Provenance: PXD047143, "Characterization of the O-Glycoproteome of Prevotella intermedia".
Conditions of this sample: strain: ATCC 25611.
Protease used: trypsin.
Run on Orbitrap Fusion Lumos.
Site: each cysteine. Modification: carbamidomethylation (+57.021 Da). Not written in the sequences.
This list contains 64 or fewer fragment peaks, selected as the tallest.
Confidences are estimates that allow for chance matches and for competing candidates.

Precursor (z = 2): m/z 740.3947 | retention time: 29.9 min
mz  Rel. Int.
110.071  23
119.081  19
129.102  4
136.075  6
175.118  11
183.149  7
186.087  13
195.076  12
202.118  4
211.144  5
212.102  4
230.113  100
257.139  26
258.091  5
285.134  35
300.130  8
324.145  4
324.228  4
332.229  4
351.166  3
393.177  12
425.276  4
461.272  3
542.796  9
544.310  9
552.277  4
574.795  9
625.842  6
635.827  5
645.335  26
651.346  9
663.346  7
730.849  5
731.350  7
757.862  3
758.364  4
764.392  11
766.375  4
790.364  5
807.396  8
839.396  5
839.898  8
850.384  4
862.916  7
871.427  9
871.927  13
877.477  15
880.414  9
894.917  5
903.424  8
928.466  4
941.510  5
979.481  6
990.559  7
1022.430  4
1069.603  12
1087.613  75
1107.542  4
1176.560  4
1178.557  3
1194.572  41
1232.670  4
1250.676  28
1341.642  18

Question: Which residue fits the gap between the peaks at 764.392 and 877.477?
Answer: The distance between the peaks is 113.085, which fits the residue mass of leucine or isoleucine (L/I), 113.084.

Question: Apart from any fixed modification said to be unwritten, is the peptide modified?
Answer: Yes, it is modified: oxidation on W8.

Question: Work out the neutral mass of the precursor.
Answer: It comes to 1478.775 Da, via (m/z − 1.00728) × 2.

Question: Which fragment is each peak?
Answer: 332.229 [y3 +GKK], 461.272 [y4 +E], 663.346 [y5 +W(ox)], 764.392 [y6 +T], 877.477 [y7 +L], 990.559 [y8 +I], 1087.613 [y9 +P], 544.310 [y9²⁺], 1250.676 [y10 +Y], 625.842 [y10²⁺], 230.113 [b2 +TQ], 393.177 [b3 +Y], 129.102 [y1-H2O], 645.335 [y5-H2O], 1069.603 [y9-H2O], 1232.670 [y10-H2O], 212.102 [b2-H2O], 202.118 [a2], 183.149 [PI-CO internal], 211.144 [PI internal], 324.228 [PIL internal], 425.276 [PILT internal], 136.075 [imm. Y]

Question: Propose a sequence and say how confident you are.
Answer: TQYPILTW(ox)EGKK
Reliability: 90%

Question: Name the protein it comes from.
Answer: Hemin-binding protein (CTM58_03705, A0A2M8TTK8), residues 182 to 193 (other genes whose proteins hold it: 13).

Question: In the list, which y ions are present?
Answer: y3, y4, y5, y6, y7, y8, y9 and y10.

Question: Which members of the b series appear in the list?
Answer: b2 and b3.